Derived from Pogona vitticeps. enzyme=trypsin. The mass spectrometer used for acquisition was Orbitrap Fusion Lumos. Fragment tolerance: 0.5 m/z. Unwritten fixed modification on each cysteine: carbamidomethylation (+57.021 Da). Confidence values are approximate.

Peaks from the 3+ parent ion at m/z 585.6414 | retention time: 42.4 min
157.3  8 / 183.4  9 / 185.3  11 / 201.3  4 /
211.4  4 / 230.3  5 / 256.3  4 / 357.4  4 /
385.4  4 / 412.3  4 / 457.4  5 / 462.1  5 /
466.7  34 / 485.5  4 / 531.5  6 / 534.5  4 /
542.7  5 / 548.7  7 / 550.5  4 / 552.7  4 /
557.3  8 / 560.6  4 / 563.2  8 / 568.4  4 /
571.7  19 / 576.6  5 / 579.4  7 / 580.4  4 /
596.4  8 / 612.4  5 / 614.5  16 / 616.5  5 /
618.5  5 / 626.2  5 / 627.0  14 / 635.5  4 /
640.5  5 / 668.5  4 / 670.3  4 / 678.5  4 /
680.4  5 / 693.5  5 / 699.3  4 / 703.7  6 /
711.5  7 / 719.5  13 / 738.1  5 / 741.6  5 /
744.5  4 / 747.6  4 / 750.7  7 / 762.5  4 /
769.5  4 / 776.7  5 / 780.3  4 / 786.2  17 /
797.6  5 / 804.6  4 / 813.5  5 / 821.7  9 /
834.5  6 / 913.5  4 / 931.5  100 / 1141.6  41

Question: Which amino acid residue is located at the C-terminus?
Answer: R = arginine.

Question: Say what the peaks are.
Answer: 531.5 = y4, 618.5 = y5, 719.5 = y6, 834.5 = y7, 931.5 = y8, 466.7 = y8++, 1141.6 = y10, 571.7 = y10++, 635.5 = y11++, 750.7 = y13++, 786.2 = y14++, 821.7 = y15++, 185.3 = b2, 256.3 = b3, 385.4 = b4, 614.5 = b6, 711.5 = b7, 596.4 = b6-H2O, 693.5 = b7-H2O

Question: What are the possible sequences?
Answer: LAAETQPIPDTSPMKR
Conf.: firm, 99%

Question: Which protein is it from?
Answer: Voltage-dependent N-type calcium channel subunit alpha (CACNA1B, A0ABM5F6U6), residues 1955 to 1970.

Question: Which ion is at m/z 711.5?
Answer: m/z 711.5 is labelled b7, which refers to the first 7 residues (LAAETQP), charge 1+.